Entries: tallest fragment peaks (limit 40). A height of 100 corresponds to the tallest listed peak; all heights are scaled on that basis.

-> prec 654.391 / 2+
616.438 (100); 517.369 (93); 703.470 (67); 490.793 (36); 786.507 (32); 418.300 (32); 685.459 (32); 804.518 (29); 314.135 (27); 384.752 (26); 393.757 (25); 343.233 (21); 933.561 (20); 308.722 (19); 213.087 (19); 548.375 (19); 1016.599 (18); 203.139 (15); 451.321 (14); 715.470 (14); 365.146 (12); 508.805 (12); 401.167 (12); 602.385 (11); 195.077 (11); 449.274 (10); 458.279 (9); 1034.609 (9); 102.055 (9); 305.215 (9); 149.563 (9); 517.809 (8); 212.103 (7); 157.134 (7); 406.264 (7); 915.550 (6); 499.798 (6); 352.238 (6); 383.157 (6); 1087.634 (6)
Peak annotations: 203.14 y2, 305.22 whole tag, 418.30 b1, 517.37 b2, 616.44 b3, 685.46 b4-18, 703.47 b4, 786.51 b5-18, 804.52 b5, 915.55 b6-18, 933.56 b6, 1016.60 b7-18, 1034.61 b7, 1087.63 b8-18
Peptide matches:
1) [+304.2071]-LVVSTQ[+0.9840]TALA | 99%
PTMs: a TMTpro tag on the N-terminus and deamidation on Q6
Formula: C52[13C]7H103N11[15N]2O19
Explained intensity: 56%
Order not shown by the fragments: L9-A10

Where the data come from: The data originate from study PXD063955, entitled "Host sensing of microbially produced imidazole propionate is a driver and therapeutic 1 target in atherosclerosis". The sample was sourced from Mus musculus. Cleaved with trypsin. Fragmentation by HCD; spectra measured on Orbitrap Fusion.